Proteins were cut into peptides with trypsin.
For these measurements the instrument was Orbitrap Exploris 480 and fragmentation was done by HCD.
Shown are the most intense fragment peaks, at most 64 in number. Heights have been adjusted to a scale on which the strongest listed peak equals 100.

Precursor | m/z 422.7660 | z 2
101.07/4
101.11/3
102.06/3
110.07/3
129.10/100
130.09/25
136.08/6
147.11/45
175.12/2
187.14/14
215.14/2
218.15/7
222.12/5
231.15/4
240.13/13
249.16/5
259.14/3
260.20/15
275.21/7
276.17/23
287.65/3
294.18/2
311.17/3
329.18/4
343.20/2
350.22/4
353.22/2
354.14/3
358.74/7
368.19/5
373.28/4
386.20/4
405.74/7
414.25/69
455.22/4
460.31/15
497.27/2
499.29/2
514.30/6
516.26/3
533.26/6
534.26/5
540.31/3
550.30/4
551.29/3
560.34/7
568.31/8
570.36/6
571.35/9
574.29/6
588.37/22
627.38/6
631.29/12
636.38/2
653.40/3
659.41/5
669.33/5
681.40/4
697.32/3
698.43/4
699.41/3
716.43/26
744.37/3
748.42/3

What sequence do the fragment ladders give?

For precursor m/z 422.7660 and charge 2+: neutral mass 843.517 Da.

y series, reading in from the C-terminus, initial value water plus a proton (19.018):
y1 147.11: +128.09 = K
y2 218.15: +71.04 = A
y 560.34: +342.19 = a gap that fits R + W (order open)
y 659.41: +99.07 = V
y 716.43: +57.02 = G
Step from the last y ion to MH+: 128.09 = K

b ladder as read from the N-terminus, with a proton (1.007) as the base:
b 514.30: +513.29 = a gap of unknown composition
b 627.38: +113.08 = L/I
From the final b ion to the whole peptide (MH+ minus water): 199.13 = a gap that fits A + K (order open)

The complement of y 560.34 lies 229.11 from b 514.30: a gap that fits Q + T (order open)

Result: KGV[gap 229.11]LAK, incomplete where a mass is shown. Leu and Ile weigh the same, so both are written L.

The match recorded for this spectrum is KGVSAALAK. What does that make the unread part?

229.11: SAA, 229.106 by calculation
Whole peptide: calculated 843.518 Da, measured 843.517.

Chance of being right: 95%
Close rivals: KGVASALAK [5%]
Annotation (best match):
- 101.11: a1
- 129.10: y1-H2O
- 130.09: y1-NH3
- 147.11: y1
- 218.15: y2
- 329.18: internal VSAA
- 414.25: precursor-NH3^2
- 497.27: b6-NH3
- 514.30: b6
- 560.34: y6
- 627.38: b7
- 659.41: y7
- 681.40: b8-NH3
- 716.43: y8